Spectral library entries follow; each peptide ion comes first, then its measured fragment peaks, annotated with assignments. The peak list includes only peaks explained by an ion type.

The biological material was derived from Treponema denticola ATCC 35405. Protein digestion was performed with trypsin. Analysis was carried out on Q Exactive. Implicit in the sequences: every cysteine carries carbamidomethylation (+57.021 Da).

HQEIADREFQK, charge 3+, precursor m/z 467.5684
120.081	23	immonium F
129.102	100	y(1)-H2O
130.086	37	y(1)-NH3
147.113	36	y(1)
248.114	7	b(2)-H2O
249.098	19	b(2)-NH3
258.144	9	y(2)-NH3
266.125	23	b(2)
377.156	12	b(3)-H2O
395.167	13	b(3)
490.233	10	b(8)++
822.417	12	y(6)
893.447	9	y(7)
1006.523	7	y(8)
Probability correct: 99%

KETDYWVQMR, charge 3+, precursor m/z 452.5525
136.076	63	immonium Y
158.093	18	y(1)-NH3
159.092	100	immonium W
175.119	48	y(1)
217.081	7	internal-TD
228.134	12	internal-VQ
240.134	9	b(2)-H2O
258.143	11	b(2)
289.133	10	y(2)-NH3
306.159	19	y(2)
359.190	6	b(3)
380.145	4	internal-TDY
416.207	7	y(3)-H2O
417.191	9	y(3)-NH3
434.218	43	y(3)
456.208	4	b(4)-H2O
474.220	11	b(4)
516.255	4	y(4)-NH3
533.286	42	y(4)
637.280	7	b(5)
719.368	5	y(5)
Probability correct: 99%

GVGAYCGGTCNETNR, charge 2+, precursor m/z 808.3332
129.102	38	a(2)
133.043	16	immonium C(cam)
136.076	73	immonium Y
157.097	27	b(2)
158.092	4	y(1)-NH3
175.119	25	y(1)
214.119	64	b(3)
218.060	7	internal-CG
257.161	29	a(4)
272.135	5	y(2)-NH3
275.081	9	internal-CN
285.156	20	b(4)
289.161	9	y(2)
292.131	9	internal-GAY
296.107	4	internal-YC-CO
324.100	8	internal-YC
358.118	4	internal-TCN-H2O
373.185	3	y(3)-NH3
376.128	3	internal-TCN
390.210	22	y(3)
519.252	10	y(4)
575.722	4	y(10)-H2O++
584.726	4	y(10)++
616.266	5	y(5)-NH3
633.295	14	y(5)
776.299	4	y(6)-NH3
793.325	21	y(6)
894.373	14	y(7)
951.395	29	y(8)
990.407	8	y(9)-H2O
991.392	9	y(9)-NH3
1008.416	100	y(9)
1150.432	6	y(10)-H2O
1151.423	14	y(10)-NH3
1168.447	87	y(10)
1314.494	4	y(11)-NH3
1331.510	39	y(11)
1402.549	4	y(12)
1459.565	12	y(13)
Probability correct: 99%